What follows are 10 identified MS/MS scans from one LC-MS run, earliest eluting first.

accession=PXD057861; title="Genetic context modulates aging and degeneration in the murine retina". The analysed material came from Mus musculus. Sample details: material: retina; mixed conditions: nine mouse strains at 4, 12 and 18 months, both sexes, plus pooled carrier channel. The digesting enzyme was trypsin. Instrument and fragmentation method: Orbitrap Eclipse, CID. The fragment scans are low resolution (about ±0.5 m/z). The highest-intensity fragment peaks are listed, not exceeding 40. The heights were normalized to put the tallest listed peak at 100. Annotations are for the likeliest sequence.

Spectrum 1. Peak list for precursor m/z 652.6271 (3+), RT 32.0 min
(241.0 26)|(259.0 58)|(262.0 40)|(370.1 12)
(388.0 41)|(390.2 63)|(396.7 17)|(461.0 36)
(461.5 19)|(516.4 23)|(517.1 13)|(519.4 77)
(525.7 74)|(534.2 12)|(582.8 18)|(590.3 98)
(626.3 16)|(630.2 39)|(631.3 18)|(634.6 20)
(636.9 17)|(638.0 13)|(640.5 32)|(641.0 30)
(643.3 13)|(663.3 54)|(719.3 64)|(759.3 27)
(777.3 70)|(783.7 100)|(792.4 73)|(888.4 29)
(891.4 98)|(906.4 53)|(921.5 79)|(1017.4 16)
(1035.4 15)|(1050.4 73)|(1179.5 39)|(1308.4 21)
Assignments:
262.0  y2
390.2  y3
396.7  b5²⁺
461.5  b6²⁺
519.4  y4
525.7  b7²⁺
534.2  b3
582.8  y9²⁺
590.3  b8²⁺
663.3  b4
719.3  b10²⁺
759.3  y6-H2O
777.3  y6
783.7  b11²⁺
792.4  b5
888.4  y7-H2O
891.4  b13²⁺
906.4  y7
921.5  b6
1017.4  y8-H2O
1035.4  y8
1050.4  b7
1179.5  b8
1308.4  b9
Putative peptide: [+304.2071]-AGTEEEEEEEEQSR - firm, 99%
PTMs: a TMTpro tag on the N-terminus
Backbone bonds with an ion: 11 of 13
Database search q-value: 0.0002
Taxon: Mus musculus
Residues whose order the peaks leave open: A1-T3

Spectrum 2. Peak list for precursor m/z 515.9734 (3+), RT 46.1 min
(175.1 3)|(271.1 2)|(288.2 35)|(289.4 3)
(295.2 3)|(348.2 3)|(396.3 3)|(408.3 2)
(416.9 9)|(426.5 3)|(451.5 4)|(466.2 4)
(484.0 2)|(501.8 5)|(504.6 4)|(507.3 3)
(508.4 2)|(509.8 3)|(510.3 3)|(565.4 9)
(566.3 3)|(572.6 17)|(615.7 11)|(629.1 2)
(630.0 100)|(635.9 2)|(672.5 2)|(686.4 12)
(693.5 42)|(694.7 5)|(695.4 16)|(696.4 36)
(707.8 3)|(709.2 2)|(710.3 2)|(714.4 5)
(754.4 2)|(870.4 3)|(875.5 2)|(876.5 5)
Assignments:
175.1  y1
288.2  y2
295.2  b2²⁺
416.9  b4²⁺
466.2  b5²⁺
565.4  b7²⁺
630.0  b8²⁺
686.4  b9²⁺ or b3-NH3
714.4  y6
Putative peptide: [+304.2071]-QRNEVVVELR - firm, 99%
PTMs: a TMTpro tag on the N-terminus
Backbone bonds with an ion: 6 of 9
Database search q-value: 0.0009
Taxon: Mus musculus
Residues whose order the peaks leave open: Q1-R2, N3-E4

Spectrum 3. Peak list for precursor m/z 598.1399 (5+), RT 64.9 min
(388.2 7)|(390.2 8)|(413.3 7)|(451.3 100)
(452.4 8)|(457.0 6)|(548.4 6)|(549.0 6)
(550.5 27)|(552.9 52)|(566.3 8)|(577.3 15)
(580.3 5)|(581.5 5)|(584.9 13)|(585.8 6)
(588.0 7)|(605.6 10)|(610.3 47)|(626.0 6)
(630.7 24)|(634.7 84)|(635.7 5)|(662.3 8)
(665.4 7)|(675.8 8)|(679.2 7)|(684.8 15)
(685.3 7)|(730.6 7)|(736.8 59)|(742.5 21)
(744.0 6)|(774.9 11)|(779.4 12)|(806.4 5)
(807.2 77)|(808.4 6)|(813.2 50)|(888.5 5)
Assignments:
390.2  y4²⁺
451.3  y1
452.4  y1 13C
548.4  a3
550.5  y2
584.9  b8²⁺
634.7  b9²⁺
665.4  y3
675.8  b10-H2O²⁺
684.8  b10²⁺
736.8  b14³⁺
742.5  b11²⁺
774.9  b15³⁺
779.4  y4
807.2  b12²⁺
813.2  b16³⁺
888.5  b13²⁺
Putative peptide: [+304.2071]-SPSRPLPEVTDEYK[+304.2071]NDVK[+304.2071] - firm, 99%
PTMs: a TMTpro tag on the N-terminus, a TMTpro tag on K14 and a TMTpro tag on K18
Backbone bonds with an ion: 10 of 17
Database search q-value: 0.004
Taxon: Mus musculus
Residues whose order the peaks leave open: S1-E8

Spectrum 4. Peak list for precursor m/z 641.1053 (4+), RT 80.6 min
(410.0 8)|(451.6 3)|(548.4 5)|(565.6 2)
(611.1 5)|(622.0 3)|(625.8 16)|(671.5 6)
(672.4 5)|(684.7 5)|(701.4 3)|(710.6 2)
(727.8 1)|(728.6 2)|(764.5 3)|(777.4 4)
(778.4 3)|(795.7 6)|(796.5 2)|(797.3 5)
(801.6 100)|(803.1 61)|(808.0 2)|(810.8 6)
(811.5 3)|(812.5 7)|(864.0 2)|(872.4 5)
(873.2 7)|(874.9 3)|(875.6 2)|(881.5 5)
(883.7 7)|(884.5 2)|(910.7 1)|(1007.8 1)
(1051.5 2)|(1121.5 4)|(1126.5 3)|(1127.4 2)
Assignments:
548.4  y2
611.1  b8²⁺
671.5  y8²⁺
764.5  b10²⁺
801.6  y10²⁺
872.4  b12²⁺
Putative peptide: [+304.2071]-RPPSAFFLFC[+57.0215]SENRPK[+304.2071] - firm, 99%
PTMs: a TMTpro tag on the N-terminus, carbamidomethylation on C10 and a TMTpro tag on K16
Backbone bonds with an ion: 5 of 15
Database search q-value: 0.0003
Taxon: Mus musculus
Residues whose order the peaks leave open: R1-F6, F7-L8, F9-C10, S11-E12, N13-R14, P15-K16

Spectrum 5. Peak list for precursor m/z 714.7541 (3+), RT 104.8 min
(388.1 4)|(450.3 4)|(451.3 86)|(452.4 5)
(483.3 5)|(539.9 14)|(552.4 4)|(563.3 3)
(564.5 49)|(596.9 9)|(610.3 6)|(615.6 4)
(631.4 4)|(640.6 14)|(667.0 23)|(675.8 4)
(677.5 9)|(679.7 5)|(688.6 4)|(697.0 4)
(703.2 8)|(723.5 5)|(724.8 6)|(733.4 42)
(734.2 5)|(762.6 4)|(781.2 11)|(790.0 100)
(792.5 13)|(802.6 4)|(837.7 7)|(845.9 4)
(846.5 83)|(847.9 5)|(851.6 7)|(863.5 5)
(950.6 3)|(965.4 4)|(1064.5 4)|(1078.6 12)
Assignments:
451.3  y1
452.4  y1 13C
539.9  b7²⁺
564.5  y2
596.9  b8²⁺
610.3  b3
631.4  b9-H2O²⁺
640.6  b9²⁺
667.0  b10-H2O²⁺
675.8  b10²⁺
677.5  y3
723.5  b4
733.4  b11²⁺
781.2  b12-H2O²⁺
790.0  b12²⁺
792.5  y4
846.5  b13²⁺
851.6  b5
863.5  y5
950.6  y6
965.4  b6
1078.6  b7
Putative peptide: [+304.2071]-AAYLQNLNSADLLK[+304.2071] - firm, 99%
PTMs: a TMTpro tag on the N-terminus and a TMTpro tag on K14
Backbone bonds with an ion: 11 of 13
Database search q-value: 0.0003
Taxon: Mus musculus
Residues whose order the peaks leave open: A1-Y3

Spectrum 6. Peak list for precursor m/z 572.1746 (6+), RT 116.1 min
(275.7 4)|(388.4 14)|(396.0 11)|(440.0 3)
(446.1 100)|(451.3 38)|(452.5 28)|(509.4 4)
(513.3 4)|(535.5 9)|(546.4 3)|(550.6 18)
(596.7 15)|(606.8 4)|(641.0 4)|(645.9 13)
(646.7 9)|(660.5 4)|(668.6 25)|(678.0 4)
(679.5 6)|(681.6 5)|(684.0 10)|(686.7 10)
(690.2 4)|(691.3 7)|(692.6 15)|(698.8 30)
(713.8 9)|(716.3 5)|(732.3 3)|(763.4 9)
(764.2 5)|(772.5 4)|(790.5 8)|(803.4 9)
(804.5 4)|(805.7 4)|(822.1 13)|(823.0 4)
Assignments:
275.7  y2²⁺
396.0  b5²⁺
451.3  y1
550.6  y2
645.9  y9²⁺
668.6  b7²⁺
679.5  y3
681.6  y10²⁺
691.3  b4
763.4  y4-NH3
772.5  b5-H2O
790.5  b5
805.7  y12²⁺
Putative peptide: [+304.2071]-VETGVLK[+304.2071]PGMVVTFAPVNVTTEVK[+304.2071] - good, 90%
PTMs: a TMTpro tag on the N-terminus, a TMTpro tag on K7 and a TMTpro tag on K24
Backbone bonds with an ion: 9 of 23
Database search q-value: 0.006
Taxon: Mus musculus
Residues whose order the peaks leave open: V1-G4, L6-K7, P8-V12, T13-F14, P16-T21

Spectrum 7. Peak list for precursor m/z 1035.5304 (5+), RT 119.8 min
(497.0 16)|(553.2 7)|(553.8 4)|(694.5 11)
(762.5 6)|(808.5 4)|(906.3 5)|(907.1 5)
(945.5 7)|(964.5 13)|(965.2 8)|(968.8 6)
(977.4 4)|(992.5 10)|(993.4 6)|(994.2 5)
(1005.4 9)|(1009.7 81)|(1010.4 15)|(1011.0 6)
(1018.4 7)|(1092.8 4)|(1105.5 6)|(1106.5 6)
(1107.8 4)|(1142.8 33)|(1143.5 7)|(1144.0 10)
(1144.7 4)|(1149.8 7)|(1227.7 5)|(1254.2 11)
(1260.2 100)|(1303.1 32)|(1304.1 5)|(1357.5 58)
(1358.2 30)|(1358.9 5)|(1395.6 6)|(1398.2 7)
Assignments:
497.0  b6²⁺
694.5  b3
964.5  a6
992.5  b6
993.4  b6 13C
1005.4  y17-H2O³⁺
1105.5  b7
1106.5  b7 13C
1142.8  y14²⁺
1303.1  y24³⁺
1357.5  y25³⁺
1358.9  y15²⁺
Putative peptide: [+304.2071]-FEIINAIYEPTEEEC[+57.0215]EWK[+304.2071]PDEEDEVSEELK[+304.2071]EK[+304.2071] - good, 90%
PTMs: a TMTpro tag on the N-terminus, carbamidomethylation on C15, a TMTpro tag on K18, a TMTpro tag on K30 and a TMTpro tag on K32
Backbone bonds with an ion: 6 of 31
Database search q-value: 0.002
Taxon: Mus musculus
Residues whose order the peaks leave open: F1-I3, I4-A6, E9-W17, P19-K32

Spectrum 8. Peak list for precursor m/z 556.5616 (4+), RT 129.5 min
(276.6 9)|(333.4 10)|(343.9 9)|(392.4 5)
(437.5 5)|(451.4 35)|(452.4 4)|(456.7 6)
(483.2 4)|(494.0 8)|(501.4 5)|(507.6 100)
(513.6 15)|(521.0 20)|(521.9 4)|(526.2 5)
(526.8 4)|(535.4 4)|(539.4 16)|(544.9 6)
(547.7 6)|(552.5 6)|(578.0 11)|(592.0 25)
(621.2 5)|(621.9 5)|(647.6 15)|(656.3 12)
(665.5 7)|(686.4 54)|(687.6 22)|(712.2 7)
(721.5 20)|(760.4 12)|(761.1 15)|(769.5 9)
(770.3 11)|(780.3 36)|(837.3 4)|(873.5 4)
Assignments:
333.4  y3²⁺
343.9  b3²⁺
392.4  b1
451.4  y1
452.4  y1 13C
539.4  b2
552.5  y2
578.0  b7²⁺
592.0  y8²⁺
647.6  y9-H2O²⁺ or y3-H2O
665.5  y3
686.4  b3
687.6  b3 13C
769.5  y11²⁺
780.3  b11²⁺
Putative peptide: [+304.2071]-SFFPEEISSMVLTK[+304.2071] - good, 85% / [+304.2071]-AFYPEEISSMVLTK[+304.2071] - speculative, 10%
PTMs: a TMTpro tag on the N-terminus and a TMTpro tag on K14
Backbone bonds with an ion: 8 of 13
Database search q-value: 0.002
Residues whose order the peaks leave open: P4-E6, S8-V11

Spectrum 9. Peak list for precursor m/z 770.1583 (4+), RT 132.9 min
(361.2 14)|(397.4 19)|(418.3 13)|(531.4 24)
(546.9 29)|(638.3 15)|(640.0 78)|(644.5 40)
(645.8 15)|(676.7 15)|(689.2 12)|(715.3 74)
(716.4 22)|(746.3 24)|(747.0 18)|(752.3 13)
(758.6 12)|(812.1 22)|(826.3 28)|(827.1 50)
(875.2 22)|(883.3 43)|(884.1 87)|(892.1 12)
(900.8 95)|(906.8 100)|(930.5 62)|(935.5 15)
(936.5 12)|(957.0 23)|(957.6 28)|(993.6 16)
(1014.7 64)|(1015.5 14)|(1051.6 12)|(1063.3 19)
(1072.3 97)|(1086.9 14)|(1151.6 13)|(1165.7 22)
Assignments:
361.2  y3
397.4  y4²⁺
418.3  b1
531.4  b2
546.9  y7²⁺
640.0  y8²⁺
644.5  b3
676.7  y14³⁺
715.3  y15³⁺
746.3  y10²⁺
812.1  y18³⁺
883.3  y12²⁺
900.8  b13²⁺
906.8  y5
957.0  y13²⁺
993.6  b14²⁺
1014.7  y14²⁺
1063.3  y15-H2O²⁺
1072.3  y15²⁺
1086.9  b16²⁺
1165.7  b8
Putative peptide: [+304.2071]-LLLAGYDDFNC[+57.0215]NVWDALK[+304.2071]ADR - firm, 99%
PTMs: a TMTpro tag on the N-terminus, carbamidomethylation on C11 and a TMTpro tag on K18
Backbone bonds with an ion: 13 of 20
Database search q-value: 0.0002
Taxon: Mus musculus
Residues whose order the peaks leave open: A4-Y6, N10-C11, N12-V13, D15-A16, A19-R21

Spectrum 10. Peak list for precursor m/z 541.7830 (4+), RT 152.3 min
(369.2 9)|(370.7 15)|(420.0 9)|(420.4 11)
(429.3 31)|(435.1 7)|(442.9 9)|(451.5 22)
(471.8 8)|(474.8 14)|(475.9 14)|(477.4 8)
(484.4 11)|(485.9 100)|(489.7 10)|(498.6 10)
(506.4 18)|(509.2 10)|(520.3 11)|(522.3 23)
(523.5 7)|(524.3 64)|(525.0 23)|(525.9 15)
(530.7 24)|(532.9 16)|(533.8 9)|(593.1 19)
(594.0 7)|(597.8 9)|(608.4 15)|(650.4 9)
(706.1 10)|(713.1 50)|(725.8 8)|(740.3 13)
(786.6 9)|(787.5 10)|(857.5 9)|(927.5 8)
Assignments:
370.7  y6²⁺
420.4  y7²⁺
435.1  y3
485.9  y8²⁺
509.2  b2
522.3  y4
523.5  y4 13C
593.1  y5 or y10²⁺
597.8  b8²⁺
608.4  b3
650.4  y11²⁺
713.1  b10²⁺
740.3  y6
786.6  b11²⁺
Putative peptide: [+304.2071]-FGVEQDVDMVFASFIR - firm, 99%
PTMs: a TMTpro tag on the N-terminus
Backbone bonds with an ion: 9 of 15
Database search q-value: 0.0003
Taxon: Mus musculus
Residues whose order the peaks leave open: F1-G2, E4-Q5, D6-D8, F14-R16